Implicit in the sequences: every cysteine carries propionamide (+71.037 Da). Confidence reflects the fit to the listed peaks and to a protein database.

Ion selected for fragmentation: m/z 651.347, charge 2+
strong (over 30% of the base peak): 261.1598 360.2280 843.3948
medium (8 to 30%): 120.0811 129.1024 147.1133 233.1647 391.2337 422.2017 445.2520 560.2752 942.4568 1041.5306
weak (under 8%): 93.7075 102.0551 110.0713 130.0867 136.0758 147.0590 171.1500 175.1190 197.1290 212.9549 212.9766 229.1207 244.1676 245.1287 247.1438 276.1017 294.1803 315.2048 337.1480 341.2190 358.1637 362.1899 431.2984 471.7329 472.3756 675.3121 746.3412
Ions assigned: y8 843.39; b2 261.16; b3 360.23; a2 233.16; y8 2+ 422.20; Imm-F 120.08; y9 942.46; y10 1041.53; y4 445.25; y5 560.28; y1 175.12; y6 675.31; y9 2+ 471.73; y7 746.34; internal-FV 247.14; internal-VP 197.13
Peptide: LFVVPADDAQAR, confident, 99%
Modifications: none; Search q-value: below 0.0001; Taxon: Bos taurus; Stretches of unproven order: L1-F2, A9-A11

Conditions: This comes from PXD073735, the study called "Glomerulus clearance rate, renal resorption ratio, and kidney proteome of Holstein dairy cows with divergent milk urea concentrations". Source species: Bos taurus. The sample: strain: German Holstein; material: kidney cortex and medulla; medium: total mixed ration, 15% crude protein. Protease used: trypsin. Analysis was carried out on Q Exactive HF.